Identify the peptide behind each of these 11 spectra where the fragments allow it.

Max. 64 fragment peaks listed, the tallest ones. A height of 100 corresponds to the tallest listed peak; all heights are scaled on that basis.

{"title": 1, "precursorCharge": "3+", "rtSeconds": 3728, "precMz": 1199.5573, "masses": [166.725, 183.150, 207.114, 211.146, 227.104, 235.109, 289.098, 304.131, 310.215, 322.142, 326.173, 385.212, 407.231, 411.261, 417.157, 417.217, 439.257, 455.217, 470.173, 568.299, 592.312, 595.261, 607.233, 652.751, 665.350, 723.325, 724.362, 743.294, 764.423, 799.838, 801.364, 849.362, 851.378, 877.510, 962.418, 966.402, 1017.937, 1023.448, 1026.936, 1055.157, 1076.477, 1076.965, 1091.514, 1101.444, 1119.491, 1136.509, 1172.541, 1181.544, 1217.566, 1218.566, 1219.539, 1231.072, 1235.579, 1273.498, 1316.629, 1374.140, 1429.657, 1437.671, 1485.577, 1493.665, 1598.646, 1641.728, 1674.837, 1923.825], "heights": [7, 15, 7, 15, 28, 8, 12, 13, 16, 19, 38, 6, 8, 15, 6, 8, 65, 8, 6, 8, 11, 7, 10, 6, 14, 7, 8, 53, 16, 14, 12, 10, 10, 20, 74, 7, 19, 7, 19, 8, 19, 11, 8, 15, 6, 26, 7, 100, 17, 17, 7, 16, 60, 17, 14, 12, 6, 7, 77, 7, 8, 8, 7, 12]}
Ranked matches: {"YASIC(+57.02)QQN(+0.98)GLVPIVEPEVIPDGDHDLEHC(+57.02)QY": "98%"}
Formula: C156H234N40O54S2
Source protein: Fructose-bisphosphate aldolase B (ALDOB, P05062)
Order not shown by the fragments: Y1-A2, I4-C5, G9-L10, P12-I13, P16-V18, P20-D21, G22-D23, H24-D25, L26-E27, C29-Y31
Annotated peaks:
mz,ion
183.15,internal PI-CO
207.11,a2
211.15,internal PI
227.10,internal EP
235.11,b2
289.10,internal C(+57.02)Q
304.13,b3-H2O
310.22,internal LVP
322.14,b3
326.17,internal VEP
385.21,internal N(+0.98)GLV
417.16,internal C(+57.02)QQ
417.22,b4-H2O
439.26,internal PIVE
455.22,internal VEPE
470.17,y3
595.26,b5
607.23,y4
665.35,internal PIVEPE
723.33,b6
743.29,y12++
799.84,y13++
849.36,y6
851.38,b7
962.42,y16++
966.40,b8
1017.94,y17-H2O++
1026.94,y17++
1076.48,y18++
1101.44,y8
1119.49,b10-NH3
1136.51,b10
1172.54,y20-H2O++
1181.54,y20++
1217.57,b11-H2O
1218.57,b11-NH3
1231.07,y21++
1235.58,b11
1273.50,y10
1437.67,y25++
1485.58,y12
1923.83,y16

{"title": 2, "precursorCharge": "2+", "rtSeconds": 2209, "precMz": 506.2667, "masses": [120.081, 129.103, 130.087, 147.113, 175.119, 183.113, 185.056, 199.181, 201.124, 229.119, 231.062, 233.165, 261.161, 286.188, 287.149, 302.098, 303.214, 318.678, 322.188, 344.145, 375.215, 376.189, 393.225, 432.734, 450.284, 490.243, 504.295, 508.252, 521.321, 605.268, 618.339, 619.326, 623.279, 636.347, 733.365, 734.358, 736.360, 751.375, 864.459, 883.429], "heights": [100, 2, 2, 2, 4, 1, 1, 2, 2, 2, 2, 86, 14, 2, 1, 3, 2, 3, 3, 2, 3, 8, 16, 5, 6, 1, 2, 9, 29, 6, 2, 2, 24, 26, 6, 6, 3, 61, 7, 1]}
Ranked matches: {"FLDDAFRK": "99%"}
Formula: C47H70N12O13
Source protein: Cytoplasmic dynein 1 heavy chain 1 (DYNC1H1, Q14204)
Order not shown by the fragments: none
Annotated peaks:
mz,ion
120.08,imm F
129.10,y1-H2O
130.09,y1-NH3
147.11,y1
201.12,internal LD-CO
229.12,internal LD
231.06,internal DD
233.17,a2
261.16,b2
286.19,y2-NH3
302.10,internal DDA
303.21,y2
318.68,y5++
344.15,internal LDD
375.22,internal AFR
376.19,b3
432.73,y7++
450.28,y3
490.24,internal DAFR
504.30,y4-NH3
521.32,y4
618.34,y5-H2O
619.33,y5-NH3
636.35,y5
733.37,y6-H2O
751.38,y6
864.46,y7

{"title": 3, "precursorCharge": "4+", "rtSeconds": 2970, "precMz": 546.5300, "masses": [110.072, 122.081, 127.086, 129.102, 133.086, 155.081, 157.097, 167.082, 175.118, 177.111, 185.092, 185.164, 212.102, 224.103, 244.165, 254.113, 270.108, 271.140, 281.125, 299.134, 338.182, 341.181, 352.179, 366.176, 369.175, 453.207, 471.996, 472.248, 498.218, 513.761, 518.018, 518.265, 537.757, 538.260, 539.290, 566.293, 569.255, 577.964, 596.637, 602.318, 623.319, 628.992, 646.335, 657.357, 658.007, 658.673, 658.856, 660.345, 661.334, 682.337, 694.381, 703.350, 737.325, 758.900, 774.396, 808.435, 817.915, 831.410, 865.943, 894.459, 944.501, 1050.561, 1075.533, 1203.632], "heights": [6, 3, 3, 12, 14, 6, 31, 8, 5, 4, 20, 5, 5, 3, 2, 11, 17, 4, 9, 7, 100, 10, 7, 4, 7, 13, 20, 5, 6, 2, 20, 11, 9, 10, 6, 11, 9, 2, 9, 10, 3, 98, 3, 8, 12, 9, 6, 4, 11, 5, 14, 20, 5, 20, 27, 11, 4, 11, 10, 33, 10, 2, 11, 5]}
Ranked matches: {"GGPSPGDVEAIKN(+0.98)AIANASTLAE": "50%", "GGPSPGDVEAIKNAIAN(+0.98)ASTLAE": "40%"}
Source protein: U2 small nuclear ribonucleoprotein A' (SNRPA1, P09661)
Annotated peaks for the first candidate:
mz,ion
212.10,b3
271.14,a4
281.13,b4-H2O
299.13,b4
453.21,b6
518.02,y21++++
518.27,y21++++ isotope
602.32,y12++
658.86,y13++
694.38,y14++
758.90,y15++
808.44,y16++
865.94,y17++
894.46,y18++
1075.53,y11
1203.63,y12

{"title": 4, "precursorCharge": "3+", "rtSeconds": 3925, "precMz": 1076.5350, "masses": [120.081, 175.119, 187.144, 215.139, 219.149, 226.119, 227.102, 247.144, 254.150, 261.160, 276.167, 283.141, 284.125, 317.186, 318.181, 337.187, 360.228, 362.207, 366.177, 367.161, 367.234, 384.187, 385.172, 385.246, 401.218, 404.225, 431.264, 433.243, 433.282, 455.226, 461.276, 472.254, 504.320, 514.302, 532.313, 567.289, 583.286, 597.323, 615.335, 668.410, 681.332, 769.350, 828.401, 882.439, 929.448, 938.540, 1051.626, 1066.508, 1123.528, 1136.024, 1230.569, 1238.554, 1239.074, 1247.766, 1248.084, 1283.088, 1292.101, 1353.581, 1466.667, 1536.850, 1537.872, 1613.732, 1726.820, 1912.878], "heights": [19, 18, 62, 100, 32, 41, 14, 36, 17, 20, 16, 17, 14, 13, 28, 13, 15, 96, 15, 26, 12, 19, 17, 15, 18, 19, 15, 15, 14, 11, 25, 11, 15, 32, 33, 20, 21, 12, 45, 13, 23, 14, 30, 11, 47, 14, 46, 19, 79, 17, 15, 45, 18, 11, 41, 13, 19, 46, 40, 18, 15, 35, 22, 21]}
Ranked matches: {"TLFVALSPQGTAQGELFLDDGHTFNYQTR via the M+1 peak": "90%"}
Formula: C145H216N38O46
Source protein: Neutral alpha-glucosidase AB (GANAB, Q14697)
Order not shown by the fragments: T1-L2, L6-S7, P8-Q13, G14-E15
Annotated peaks:
mz,ion
120.08,imm F
175.12,y1
187.14,a2
215.14,b2
219.15,internal FV-CO
226.12,internal PQ
247.14,internal FV
261.16,internal LF
276.17,y2
283.14,internal PQG
318.18,internal FVA
360.23,internal LFV
362.21,b3
384.19,internal PQGT
404.23,y3
431.26,internal LFVA
433.28,a4
455.23,internal PQGTA
461.28,b4
504.32,a5
514.30,b5-H2O
532.31,b5
567.29,y4
583.29,internal PQGTAQ
681.33,y5
828.40,y6
929.45,y7
1066.51,y8
1123.53,y9
1238.55,y10
1239.07,y22-H2O++
1248.08,y22++
1283.09,y23-NH3++
1353.58,y11
1466.67,y12
1613.73,y13
1726.82,y14
1912.88,y16

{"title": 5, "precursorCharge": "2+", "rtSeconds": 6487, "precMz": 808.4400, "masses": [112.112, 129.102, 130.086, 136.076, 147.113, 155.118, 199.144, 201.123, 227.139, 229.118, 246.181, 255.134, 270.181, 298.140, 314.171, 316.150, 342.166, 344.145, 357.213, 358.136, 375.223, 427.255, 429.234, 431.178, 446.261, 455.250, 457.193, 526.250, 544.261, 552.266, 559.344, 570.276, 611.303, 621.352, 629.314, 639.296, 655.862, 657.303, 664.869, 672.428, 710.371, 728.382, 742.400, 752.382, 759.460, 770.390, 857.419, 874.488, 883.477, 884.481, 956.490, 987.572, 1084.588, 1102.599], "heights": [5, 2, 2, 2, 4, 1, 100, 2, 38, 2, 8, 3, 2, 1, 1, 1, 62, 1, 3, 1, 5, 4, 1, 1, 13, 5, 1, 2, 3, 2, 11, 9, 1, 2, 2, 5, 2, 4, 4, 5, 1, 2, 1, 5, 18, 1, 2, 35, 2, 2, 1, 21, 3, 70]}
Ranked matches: {"(+43.01)-SRNLDLDSIIAEVK": "99%"}
Formula: C68H118N20O25
Source protein: Keratin, type II cytoskeletal 2 epidermal (KRT2, P35908)
Order not shown by the fragments: S1-L4
Annotated peaks:
mz,ion
129.10,y1-H2O
130.09,y1-NH3
147.11,y1
201.12,internal SI
229.12,internal LD
246.18,y2
298.14,internal LDS-H2O
314.17,internal IAE
316.15,internal LDS
344.15,internal DLD
357.21,y3-H2O
375.22,y3
427.26,internal IIAE
429.23,y4-NH3
431.18,internal DLDS
446.26,y4
559.34,y5
672.43,y6
759.46,y7
874.49,y8
987.57,y9
1084.59,y10-H2O
1102.60,y10

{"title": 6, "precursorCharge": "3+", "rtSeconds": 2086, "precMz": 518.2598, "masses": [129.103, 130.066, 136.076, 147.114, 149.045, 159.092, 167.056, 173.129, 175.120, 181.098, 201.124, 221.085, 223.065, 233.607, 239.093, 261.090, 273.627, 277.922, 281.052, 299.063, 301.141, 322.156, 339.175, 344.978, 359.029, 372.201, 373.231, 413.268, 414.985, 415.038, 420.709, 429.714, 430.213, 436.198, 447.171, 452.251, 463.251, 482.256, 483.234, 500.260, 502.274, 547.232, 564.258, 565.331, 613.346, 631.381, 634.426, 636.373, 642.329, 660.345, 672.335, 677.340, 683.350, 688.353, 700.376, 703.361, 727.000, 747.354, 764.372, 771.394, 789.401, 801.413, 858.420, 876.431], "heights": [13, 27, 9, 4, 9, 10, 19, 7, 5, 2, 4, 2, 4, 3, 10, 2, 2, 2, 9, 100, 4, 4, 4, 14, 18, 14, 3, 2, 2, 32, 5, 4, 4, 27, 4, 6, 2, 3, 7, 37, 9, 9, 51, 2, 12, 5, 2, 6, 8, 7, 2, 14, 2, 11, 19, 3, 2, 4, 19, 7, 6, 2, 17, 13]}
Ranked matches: {"KLMEWTSLQNM(+15.99)R": "99%"}
Formula: C66H109N19O20S2
Order not shown by the fragments: K1-M3
Annotated peaks:
mz,ion
159.09,imm W
175.12,y1
322.16,y2
339.18,y5++
372.20,y3-CH4SO
373.23,b3
429.71,b7-H2O++
436.20,y3
447.17,internal MEW
500.26,y4-CH4SO
502.27,b4
547.23,y4-NH3
564.26,y4
613.35,y5-CH4SO
677.34,y5
688.35,b5
700.38,y6-CH4SO
747.35,y6-NH3
764.37,y6
771.39,b6-H2O
789.40,b6
858.42,b7-H2O
876.43,b7

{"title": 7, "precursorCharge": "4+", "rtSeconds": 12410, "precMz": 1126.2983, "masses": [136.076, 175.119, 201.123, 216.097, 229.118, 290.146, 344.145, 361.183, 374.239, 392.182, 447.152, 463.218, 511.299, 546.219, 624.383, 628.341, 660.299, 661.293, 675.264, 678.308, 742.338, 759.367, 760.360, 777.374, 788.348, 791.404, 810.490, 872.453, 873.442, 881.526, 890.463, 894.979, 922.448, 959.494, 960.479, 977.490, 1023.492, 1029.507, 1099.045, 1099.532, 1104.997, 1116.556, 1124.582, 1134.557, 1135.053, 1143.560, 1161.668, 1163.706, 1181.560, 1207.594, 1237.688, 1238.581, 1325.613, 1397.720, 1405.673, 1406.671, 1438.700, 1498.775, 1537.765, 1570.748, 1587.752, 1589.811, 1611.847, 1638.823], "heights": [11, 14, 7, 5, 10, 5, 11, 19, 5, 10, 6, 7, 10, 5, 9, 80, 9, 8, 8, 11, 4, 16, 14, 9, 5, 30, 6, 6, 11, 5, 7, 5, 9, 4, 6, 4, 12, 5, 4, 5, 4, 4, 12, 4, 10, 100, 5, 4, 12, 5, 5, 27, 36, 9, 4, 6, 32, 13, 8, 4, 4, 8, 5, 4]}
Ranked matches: {"(+42.01)-GIHETTFNSIMKC(+57.02)DVDIRKDLYANTVLSGGTTMYPGIADR": "90%"}
Formula: C194H309N53O64S3
Order not shown by the fragments: G1-N24, G30-T31, P35-I37
Annotated peaks:
mz,ion
136.08,imm Y
175.12,y1
201.12,internal SI
216.10,internal NT
229.12,internal DI
290.15,y2
361.18,y3
392.18,internal DLY
463.22,internal DLYA
628.34,y6
791.40,y7
922.45,y8
1023.49,y9
1099.53,y21-NH3++
1181.56,y11
1238.58,y12
1325.61,y13
1438.70,y14
1537.77,y15
1638.82,y16

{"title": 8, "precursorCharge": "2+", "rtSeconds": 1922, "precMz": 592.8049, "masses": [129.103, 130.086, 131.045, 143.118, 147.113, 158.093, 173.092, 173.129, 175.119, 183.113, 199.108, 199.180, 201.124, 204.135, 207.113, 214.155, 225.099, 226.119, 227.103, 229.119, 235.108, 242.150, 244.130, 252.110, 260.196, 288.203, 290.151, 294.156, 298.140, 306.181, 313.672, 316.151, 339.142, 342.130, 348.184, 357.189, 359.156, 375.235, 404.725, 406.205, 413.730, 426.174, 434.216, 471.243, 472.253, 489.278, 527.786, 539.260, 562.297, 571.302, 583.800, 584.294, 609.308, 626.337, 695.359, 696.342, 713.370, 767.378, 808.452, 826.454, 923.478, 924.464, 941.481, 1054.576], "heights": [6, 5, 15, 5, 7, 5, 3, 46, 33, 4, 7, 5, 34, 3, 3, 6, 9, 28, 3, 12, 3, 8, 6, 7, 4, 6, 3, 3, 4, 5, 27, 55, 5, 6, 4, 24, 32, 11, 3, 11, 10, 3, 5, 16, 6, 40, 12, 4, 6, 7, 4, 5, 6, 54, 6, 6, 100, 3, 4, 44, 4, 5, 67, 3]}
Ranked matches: {"(+43.01)-SLDLSHNSLR": "99%"}
Formula: C48H81N17O18
Source protein: Monocyte differentiation antigen CD14 (CD14, P08571)
Order not shown by the fragments: none
Annotated peaks:
mz,ion
131.05,b1
158.09,y1-NH3
173.13,internal LS-CO
175.12,y1
183.11,internal LS-H2O
201.12,internal LS
225.10,internal SH
226.12,b2-H2O
229.12,internal LD
244.13,b2
252.11,internal HN
288.20,y2
298.14,internal DLS-H2O
313.67,y5++
316.15,internal DLS
339.14,internal SHN
348.18,y6-H2O++
357.19,y6++
359.16,b3
375.24,y3
404.73,y7-H2O++
413.73,y7++
426.17,internal SHNS
471.24,y8++
472.25,y4-NH3
489.28,y4
527.79,y9++
583.80,prec-H2O++
584.29,prec-NH3++
609.31,y5-NH3
626.34,y5
695.36,y6-H2O
713.37,y6
826.45,y7
923.48,y8-H2O
941.48,y8

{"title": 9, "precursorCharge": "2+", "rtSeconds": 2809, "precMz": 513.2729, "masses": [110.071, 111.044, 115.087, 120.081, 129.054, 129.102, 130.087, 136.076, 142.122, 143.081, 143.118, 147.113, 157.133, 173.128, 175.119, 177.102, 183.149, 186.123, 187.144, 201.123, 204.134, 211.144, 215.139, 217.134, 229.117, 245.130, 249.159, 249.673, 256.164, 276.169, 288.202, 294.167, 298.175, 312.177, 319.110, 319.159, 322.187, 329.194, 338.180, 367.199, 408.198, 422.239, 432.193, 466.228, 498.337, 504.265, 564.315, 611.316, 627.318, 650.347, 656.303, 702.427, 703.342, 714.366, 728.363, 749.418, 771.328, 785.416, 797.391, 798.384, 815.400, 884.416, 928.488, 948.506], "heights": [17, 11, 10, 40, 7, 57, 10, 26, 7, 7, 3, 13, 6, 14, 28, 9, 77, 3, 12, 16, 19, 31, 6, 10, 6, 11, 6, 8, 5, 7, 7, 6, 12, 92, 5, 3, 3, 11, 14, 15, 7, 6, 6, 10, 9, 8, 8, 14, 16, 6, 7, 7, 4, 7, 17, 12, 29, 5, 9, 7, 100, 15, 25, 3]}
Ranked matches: {"PLSTSLDHR": "99%"}
Formula: C43H72N14O15
Source protein: Gem-associated protein 5 (GEMIN5, Q8TEQ6)
Order not shown by the fragments: S5-D7
Annotated peaks:
mz,ion
110.07,imm H
173.13,internal LS-CO
175.12,y1
183.15,a2
201.12,internal LS
211.14,b2
229.12,internal LD
294.17,y2-H2O
298.18,b3
312.18,y2
504.27,prec-H2O++
627.32,y5
714.37,b7
728.36,y6
797.39,y7-H2O
815.40,y7
928.49,y8

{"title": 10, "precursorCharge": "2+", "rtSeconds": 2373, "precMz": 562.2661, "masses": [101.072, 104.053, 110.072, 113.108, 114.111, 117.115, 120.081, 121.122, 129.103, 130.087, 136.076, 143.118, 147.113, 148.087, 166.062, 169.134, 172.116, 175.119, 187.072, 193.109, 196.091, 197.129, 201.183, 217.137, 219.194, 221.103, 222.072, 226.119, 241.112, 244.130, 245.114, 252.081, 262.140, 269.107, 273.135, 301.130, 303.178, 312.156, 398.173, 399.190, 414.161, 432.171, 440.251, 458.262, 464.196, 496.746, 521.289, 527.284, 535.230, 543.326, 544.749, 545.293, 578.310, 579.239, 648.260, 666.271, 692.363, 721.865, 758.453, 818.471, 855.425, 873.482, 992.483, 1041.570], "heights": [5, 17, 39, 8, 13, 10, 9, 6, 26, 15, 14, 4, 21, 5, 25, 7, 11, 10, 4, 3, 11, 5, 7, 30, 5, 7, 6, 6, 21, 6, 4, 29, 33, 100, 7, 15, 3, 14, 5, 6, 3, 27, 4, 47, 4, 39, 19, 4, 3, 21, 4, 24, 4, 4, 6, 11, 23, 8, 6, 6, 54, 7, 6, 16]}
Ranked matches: {"MHYFSPVDK": "99%"}
Formula: C52H74N12O14S
Source protein: Trifunctional enzyme subunit alpha, mitochondrial (HADHA, P40939)
Order not shown by the fragments: P6-V7
Annotated peaks:
mz,ion
104.05,imm M
110.07,imm H
120.08,imm F
129.10,y1-H2O
130.09,y1-NH3
136.08,imm Y
147.11,y1
169.13,internal PV-CO
197.13,internal PV
241.11,a2
244.13,y2-H2O
245.11,y2-NH3
262.14,y2
269.11,b2
273.14,internal HY-CO
301.13,internal HY
312.16,internal PVD
398.17,internal YFS
399.19,internal SPVD
414.16,b3-H2O
432.17,b3
440.25,y4-H2O
458.26,y4
496.75,y8++
527.28,y5-H2O
535.23,internal HYFS
545.29,y5
579.24,b4
648.26,b5-H2O
666.27,b5
692.36,y6
855.43,y7
992.48,y8

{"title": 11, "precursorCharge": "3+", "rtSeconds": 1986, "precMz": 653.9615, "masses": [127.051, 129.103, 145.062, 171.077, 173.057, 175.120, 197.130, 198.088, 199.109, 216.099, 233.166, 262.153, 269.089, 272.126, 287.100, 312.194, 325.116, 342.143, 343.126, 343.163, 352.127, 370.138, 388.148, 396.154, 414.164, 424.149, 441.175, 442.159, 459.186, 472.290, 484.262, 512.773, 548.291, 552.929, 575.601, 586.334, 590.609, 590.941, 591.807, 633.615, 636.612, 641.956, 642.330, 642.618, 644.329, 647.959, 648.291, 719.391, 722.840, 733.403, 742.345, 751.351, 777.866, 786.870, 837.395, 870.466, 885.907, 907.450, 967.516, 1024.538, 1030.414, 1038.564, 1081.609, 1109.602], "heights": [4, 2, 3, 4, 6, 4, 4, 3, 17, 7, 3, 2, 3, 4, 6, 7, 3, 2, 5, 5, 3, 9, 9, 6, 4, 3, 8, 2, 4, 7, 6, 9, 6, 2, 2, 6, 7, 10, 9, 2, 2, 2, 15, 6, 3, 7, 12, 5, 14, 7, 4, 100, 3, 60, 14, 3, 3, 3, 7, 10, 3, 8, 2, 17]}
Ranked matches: {"GDNTAGC(+57.02)TSAGPHFNPLSR via the M+1 peak": "90%"}
Formula: C80H123N27O29S
Source protein: Superoxide dismutase [Cu-Zn] (SOD1, P00441)
Order not shown by the fragments: G1-D2, G6-C7, P16-L17
Annotated peaks:
mz,ion
145.06,a2
173.06,b2
175.12,y1
198.09,internal SAG-H2O
216.10,internal SAG
262.15,y2
269.09,b3-H2O
287.10,b3
370.14,b4-H2O
388.15,b4
441.18,b5-H2O
442.16,b5-NH3
459.19,b5
472.29,y4
484.26,y8++
512.77,y9++
548.29,y10++
586.33,y5
591.81,y11++
642.33,y12++
647.96,prec-NH3+++
648.29,prec-NH3+++ isotope
733.40,y6
742.35,y14-NH3++
777.87,y15-NH3++
870.47,y7
967.52,y8
1024.54,y9

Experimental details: Sample source (organism): Homo sapiens. The fragmentation method was HCD.